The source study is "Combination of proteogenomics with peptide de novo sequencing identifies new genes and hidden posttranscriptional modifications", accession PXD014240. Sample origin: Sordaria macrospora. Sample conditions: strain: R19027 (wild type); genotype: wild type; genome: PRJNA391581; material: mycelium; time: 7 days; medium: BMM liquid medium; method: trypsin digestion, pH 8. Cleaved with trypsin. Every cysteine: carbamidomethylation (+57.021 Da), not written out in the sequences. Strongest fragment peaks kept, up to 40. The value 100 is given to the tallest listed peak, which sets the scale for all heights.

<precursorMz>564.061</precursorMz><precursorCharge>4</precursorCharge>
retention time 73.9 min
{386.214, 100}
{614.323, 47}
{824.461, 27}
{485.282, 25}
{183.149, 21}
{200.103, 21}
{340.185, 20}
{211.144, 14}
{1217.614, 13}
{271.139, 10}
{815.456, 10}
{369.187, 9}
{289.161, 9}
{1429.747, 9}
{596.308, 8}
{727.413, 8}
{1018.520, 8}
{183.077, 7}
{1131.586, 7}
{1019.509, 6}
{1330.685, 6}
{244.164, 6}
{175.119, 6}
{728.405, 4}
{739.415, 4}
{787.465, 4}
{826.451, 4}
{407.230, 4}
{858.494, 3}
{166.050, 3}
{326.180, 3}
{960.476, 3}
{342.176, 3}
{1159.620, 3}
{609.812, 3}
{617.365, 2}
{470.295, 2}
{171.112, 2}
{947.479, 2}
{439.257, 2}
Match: AQAATEAGLFKEIVPIEVPGGR
Confidence in the match: 99%
Calculated monoisotopic mass: 2252.2165 Da; Source protein: acetyl-CoA C-acetyltransferase (SMACR_05789, A0A8S8ZIR3); Location: 191-212; Protein's organism: Sordaria macrospora; Order taken from the database: A1-Q2, T5-F10, K11-E12
Peak annotations:
386.214 y4
614.323 y6
824.461 y8
485.282 y5
183.149 int PI-CO
200.103 b2
340.185 int PIE
211.144 int PI
1217.614 b12
271.139 b3
369.187 y4-NH3
289.161 y3
596.308 y6-H2O
727.413 y7
183.077 b2-NH3
1330.685 b13
175.119 y1
960.476 b10
342.176 b4
470.295 int KEIV
171.112 int GL
439.257 int EIVP